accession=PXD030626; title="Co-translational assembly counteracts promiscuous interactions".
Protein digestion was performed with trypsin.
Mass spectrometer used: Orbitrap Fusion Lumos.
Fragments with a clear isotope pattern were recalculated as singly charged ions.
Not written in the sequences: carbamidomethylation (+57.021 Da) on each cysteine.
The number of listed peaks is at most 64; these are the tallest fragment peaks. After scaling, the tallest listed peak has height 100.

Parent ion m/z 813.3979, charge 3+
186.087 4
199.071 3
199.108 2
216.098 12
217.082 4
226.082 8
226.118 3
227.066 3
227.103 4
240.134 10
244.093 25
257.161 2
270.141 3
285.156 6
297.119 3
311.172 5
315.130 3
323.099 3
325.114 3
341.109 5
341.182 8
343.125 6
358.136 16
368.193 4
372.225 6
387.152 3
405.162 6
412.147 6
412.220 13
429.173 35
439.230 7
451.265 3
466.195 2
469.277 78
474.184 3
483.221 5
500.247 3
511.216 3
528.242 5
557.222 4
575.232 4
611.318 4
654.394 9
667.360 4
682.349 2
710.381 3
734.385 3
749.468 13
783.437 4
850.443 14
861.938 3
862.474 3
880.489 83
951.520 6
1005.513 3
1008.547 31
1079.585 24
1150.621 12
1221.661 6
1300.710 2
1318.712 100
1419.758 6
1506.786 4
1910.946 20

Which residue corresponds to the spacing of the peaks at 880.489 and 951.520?
For a gap of 71.031, the match is alanine (A), with residue mass 71.037.

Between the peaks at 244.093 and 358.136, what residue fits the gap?
Between the peaks lies a gap of 114.043, matching asparagine (N), for which the residue mass is 114.043.

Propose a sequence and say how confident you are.
NENAVSTDTSTPAAAGAPEGKPPQK
How sure: 99%

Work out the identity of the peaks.
ion	m/z
internal NA	186.087
internal TD-H2O	199.071
internal TP	199.108
a2	216.098
internal TD	217.082
b2-H2O	226.082
internal PQ	226.118
b2-NH3	227.066
internal PE	227.103
internal PAA	240.134
b2	244.093
y2-H2O	257.161
internal NAV	285.156
internal ENA-H2O	297.119
internal PAAA	311.172
internal ENA	315.130
b3-NH3	341.109
internal TPAA	341.182
b3	358.136
internal PAAAG	368.193
y3	372.225
internal STDT	405.162
b4-NH3	412.147
internal PEGK	412.220
b4	429.173
internal PAAAGA	439.230
y4-H2O	451.265
y4	469.277
a5	500.247
b5-NH3	511.216
b5	528.242
y6	654.394
y15^2+	710.381
y7	783.437
y18^2+	861.938
y8-H2O	862.474
y8	880.489
y9	951.520
y21^2+	1005.513
y10	1008.547
y11	1079.585
y12	1150.621
y13	1221.661
y14-H2O	1300.710
y14	1318.712
y15	1419.758
y16	1506.786
y20	1910.946

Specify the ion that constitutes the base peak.
That peak, m/z 1318.712, is y14: the last 14 residues (PAAAGAPEGKPPQK), charge 1+.

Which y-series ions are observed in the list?
y3, y4, y6, y7, y8, y9, y10, y11, y12, y13, y14, y15, y16, y18, y20 and y21.

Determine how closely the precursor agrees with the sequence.
Calc. m/z 813.3980, error -0.1 ppm.

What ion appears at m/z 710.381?
You are looking at y15^2+ at m/z 710.381, which corresponds to the last 15 residues (TPAAAGAPEGKPPQK), charge 2+.